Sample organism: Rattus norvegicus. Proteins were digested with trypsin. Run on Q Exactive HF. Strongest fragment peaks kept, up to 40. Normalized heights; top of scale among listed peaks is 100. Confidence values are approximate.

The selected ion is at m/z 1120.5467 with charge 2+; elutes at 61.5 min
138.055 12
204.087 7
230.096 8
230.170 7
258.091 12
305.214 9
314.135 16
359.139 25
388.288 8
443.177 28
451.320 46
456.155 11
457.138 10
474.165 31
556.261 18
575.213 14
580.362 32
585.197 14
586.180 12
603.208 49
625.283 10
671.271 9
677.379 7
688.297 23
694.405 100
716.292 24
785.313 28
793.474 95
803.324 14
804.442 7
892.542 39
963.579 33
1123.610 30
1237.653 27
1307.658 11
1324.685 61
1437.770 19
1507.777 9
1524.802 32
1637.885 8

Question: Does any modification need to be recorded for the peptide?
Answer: Yes, the peptide bears carbamidomethylation on C1, carbamidomethylation on C11 and a TMTpro tag on K17.

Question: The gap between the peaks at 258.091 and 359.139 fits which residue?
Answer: Gap of 101.048 observed, consistent with residue mass 101.048 for threonine (T).

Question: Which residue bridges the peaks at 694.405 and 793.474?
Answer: The gap equals 99.069 and corresponds to valine (V), which has a residue mass of 99.068.

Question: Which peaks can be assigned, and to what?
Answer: 230.096 = a2, 258.091 = b2, 305.214 = cleaved tag, 314.135 = PTD internal, 359.139 = b3, 443.177 = PTDE internal, 451.320 = y1, 456.155 = b4-H2O, 474.165 = b4, 556.261 = PTDEL internal, 575.213 = a5, 580.362 = y2, 585.197 = b5-H2O, 603.208 = b5, 677.379 = y3-NH3, 688.297 = a6, 694.405 = y3, 716.292 = b6, 785.313 = b7-H2O, 793.474 = y4, 803.324 = b7, 892.542 = y5, 963.579 = y6, 1123.610 = y7, 1237.653 = y8, 1307.658 = y9-NH3, 1324.685 = y9, 1437.770 = y10, 1507.777 = y11-NH3, 1524.802 = y11, 1637.885 = y12

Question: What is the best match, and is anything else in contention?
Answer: C(+57.02)PTDELSLSNC(+57.02)AVVNEK(+304.21)
Match probability: 99%